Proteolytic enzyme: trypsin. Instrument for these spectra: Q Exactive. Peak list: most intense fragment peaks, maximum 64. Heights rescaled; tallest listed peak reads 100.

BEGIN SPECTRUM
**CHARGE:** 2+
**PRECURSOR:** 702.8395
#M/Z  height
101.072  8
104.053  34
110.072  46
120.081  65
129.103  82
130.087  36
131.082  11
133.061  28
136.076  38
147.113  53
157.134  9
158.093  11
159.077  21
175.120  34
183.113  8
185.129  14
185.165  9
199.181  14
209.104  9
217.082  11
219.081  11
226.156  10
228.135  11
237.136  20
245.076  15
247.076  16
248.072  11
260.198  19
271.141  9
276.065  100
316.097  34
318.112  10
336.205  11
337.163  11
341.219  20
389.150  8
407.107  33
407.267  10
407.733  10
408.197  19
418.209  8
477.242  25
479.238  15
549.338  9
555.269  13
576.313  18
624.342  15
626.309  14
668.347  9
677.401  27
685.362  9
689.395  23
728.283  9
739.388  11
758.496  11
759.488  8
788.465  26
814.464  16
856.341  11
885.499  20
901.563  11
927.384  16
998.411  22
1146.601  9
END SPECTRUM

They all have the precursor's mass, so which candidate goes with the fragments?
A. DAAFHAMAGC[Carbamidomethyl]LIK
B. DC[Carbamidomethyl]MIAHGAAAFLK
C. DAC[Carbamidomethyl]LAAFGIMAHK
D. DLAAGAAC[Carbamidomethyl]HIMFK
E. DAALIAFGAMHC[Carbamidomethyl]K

The peptide is DC[Carbamidomethyl]MIAHGAAAFLK (B). Totals of matched b and y ions: 2 for A, 14 for B, 1 for C, 2 for D and 1 for E.

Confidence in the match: near certain, 99%
Peak identities: 276.065 -> b2, 129.103 -> y1-H2O, 120.081 -> F immonium, 147.113 -> y1, 110.072 -> H immonium, 130.087 -> y1-NH3, 104.053 -> M immonium, 407.107 -> b3, 677.401 -> y7, 998.411 -> b10, 885.499 -> y9, 260.198 -> y2, 814.464 -> y8, 927.384 -> b9, 185.129 -> internal-IA, 248.072 -> a2, 856.341 -> b8, 337.163 -> internal-AHGA, 407.267 -> y3, 407.733 -> y8²⁺, 157.134 -> internal-IA-CO, 209.104 -> internal-AH, 728.283 -> b6, 271.141 -> internal-GAAA, 549.338 -> y5